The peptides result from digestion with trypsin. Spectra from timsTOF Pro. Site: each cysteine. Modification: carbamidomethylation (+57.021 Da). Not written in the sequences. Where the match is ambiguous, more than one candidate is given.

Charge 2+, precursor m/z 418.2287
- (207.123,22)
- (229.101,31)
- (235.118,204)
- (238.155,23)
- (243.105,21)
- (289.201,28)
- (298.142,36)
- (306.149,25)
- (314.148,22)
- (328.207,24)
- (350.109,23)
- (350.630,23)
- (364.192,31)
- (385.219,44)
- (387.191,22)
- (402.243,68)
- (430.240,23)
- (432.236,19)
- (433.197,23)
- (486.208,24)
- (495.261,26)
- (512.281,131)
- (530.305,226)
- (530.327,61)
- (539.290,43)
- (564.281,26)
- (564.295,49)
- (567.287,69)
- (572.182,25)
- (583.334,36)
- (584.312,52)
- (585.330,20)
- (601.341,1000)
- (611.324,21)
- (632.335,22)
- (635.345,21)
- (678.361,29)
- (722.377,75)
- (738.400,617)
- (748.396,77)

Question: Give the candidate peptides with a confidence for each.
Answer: PHAQNLR
Confidence: high, 98%

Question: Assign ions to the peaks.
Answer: y3 at 402.243; y4 at 530.305; y5 at 601.341; y6 at 738.400; b2 at 235.118; y3-NH3 at 385.219; y5-NH3 at 584.312; a2 at 207.123; int(AQN) at 314.148

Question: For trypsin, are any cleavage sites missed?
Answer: Count: 0.